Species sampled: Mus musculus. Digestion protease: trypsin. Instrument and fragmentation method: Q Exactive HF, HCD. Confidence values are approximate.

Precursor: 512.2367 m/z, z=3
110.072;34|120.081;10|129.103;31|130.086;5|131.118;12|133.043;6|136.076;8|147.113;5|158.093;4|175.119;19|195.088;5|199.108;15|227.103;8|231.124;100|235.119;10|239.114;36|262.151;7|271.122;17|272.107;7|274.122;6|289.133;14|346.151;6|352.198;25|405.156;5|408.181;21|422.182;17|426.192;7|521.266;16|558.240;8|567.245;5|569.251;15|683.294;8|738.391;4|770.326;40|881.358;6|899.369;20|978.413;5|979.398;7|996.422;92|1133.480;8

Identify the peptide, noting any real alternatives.
IC[+57.0215]KHPESNFC[+57.0215]SR
Conf.: high, 99%

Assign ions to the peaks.
996.422 is y8, 770.326 is y6, 110.072 is immonium H, 899.369 is y7, 175.119 is y1, 422.182 is y3, 521.266 is b4-H2O, 569.251 is y4, 199.108 is int. PE-CO, 289.133 is int. C[+57.0215]K, 120.081 is immonium F, 235.119 is int. HP, 227.103 is int. PE, 558.240 is y9-H2O²⁺, 1133.480 is y9, 683.294 is y5, 262.151 is y2, 426.192 is int. C[+57.0215]KH, 979.398 is y8-NH3, 274.122 is b2, 133.043 is immonium C(cam), 881.358 is y7-H2O, 567.245 is y9²⁺, 978.413 is y8-H2O, 405.156 is y3-NH3, 158.093 is y1-NH3

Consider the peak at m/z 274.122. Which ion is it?
The ion b2 gives the peak at m/z 274.122; it corresponds to the first 2 residues (IC), charge 1+.